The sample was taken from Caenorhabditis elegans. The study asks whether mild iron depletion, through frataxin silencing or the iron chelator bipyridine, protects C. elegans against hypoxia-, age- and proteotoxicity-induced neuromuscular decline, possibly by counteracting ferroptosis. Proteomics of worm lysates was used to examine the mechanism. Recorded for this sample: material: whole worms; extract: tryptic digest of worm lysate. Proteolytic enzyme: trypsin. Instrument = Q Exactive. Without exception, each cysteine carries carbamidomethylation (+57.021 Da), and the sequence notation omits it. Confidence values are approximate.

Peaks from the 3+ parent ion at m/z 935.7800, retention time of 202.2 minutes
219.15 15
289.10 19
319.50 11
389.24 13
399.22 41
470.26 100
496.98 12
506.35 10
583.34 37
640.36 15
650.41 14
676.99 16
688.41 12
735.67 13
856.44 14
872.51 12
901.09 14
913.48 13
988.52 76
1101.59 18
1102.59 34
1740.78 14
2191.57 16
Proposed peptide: LMFYNGDVDTICQFLGDQWLIEK (60%)
Measured neutral mass: 2804.318 Da
Ion assignments: 389.24 y3 | 688.41 y5 | 988.52 y8 | 1101.59 y9 | 913.48 y7-H2O